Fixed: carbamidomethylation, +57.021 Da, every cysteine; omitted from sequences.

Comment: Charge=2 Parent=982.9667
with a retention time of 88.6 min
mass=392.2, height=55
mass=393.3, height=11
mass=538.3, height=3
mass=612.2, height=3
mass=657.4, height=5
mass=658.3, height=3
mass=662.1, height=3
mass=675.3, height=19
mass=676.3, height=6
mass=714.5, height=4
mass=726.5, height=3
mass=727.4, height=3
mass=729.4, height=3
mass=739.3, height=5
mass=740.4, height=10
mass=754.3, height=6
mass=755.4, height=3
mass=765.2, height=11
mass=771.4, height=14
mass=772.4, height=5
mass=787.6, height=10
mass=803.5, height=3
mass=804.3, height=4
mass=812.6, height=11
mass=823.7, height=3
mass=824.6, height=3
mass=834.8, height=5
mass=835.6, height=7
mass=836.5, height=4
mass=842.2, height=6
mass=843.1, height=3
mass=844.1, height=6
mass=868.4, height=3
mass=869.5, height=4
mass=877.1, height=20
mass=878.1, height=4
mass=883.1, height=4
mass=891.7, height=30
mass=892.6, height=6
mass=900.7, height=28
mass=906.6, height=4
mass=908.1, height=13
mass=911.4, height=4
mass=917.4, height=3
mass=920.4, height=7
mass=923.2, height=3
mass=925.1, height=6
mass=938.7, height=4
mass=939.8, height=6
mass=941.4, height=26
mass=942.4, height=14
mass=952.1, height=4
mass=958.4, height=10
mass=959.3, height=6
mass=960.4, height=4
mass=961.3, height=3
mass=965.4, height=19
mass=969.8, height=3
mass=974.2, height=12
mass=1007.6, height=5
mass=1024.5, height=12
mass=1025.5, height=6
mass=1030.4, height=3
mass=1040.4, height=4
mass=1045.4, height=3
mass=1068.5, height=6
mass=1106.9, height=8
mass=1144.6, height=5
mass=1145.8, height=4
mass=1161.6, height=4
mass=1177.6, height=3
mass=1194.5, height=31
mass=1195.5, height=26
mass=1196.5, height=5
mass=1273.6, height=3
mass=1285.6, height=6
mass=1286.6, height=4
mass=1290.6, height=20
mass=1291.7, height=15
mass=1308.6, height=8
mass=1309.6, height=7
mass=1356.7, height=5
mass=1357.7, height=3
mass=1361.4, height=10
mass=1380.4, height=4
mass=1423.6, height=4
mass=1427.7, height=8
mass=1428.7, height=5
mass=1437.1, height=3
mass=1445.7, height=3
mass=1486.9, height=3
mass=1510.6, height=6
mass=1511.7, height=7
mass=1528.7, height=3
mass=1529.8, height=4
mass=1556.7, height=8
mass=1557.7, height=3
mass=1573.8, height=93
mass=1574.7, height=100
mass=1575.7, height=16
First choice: VIELSDNPGVHEPGEPEF
How sure: 0.99
Modified residues: none | Formula: C87H129N21O31 | Calculated monoisotopic mass: 1963.9163 Da | Error: +1.3 ppm | Intensity explained: 66% | Bond coverage: 13 of 17 | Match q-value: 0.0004 | Protein: Carboxypeptidase E (CPE, P16870) | Location: 90-107 | Organism: Homo sapiens
Peak identities:
mz,ion
392.2,y3
675.3,y6
804.3,y7
941.4,y8
1040.4,y9
1194.5,y11
1308.6,y12
1423.6,y13
1510.6,y14
812.6,y15(2+)
877.1,y16(2+)
657.4,b6
771.4,b7
868.4,b8
1024.5,b10
1161.6,b11
1290.6,b12
1573.8,b15
787.6,b15(2+)
900.7,b17(2+)
754.3,b7-NH3
1007.6,b10-NH3
1144.6,b11-NH3
1273.6,b12-NH3
1427.7,b14-NH3
1556.7,b15-NH3
974.2,parent-H2O(2+)
393.3,y3 isotope
676.3,y6 isotope
755.4,b7-NH3 isotope
772.4,b7 isotope
942.4,y8 isotope
1025.5,b10 isotope
1145.8,b11-NH3 isotope
1195.5,y11 isotope
1291.7,b12 isotope
1309.6,y12 isotope
1428.7,b14-NH3 isotope
1511.7,y14 isotope
1557.7,b15-NH3 isotope
1574.7,b15 isotope

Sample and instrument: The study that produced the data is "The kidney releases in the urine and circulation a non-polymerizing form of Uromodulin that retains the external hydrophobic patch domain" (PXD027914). The sample was obtained from Homo sapiens. The sample: method: Orbitrap Fusion Lumos, chymotrypsin digest, CID. For digestion, chymotrypsin was used. Frag. method: CID. Fragment tolerance: 0.5 m/z.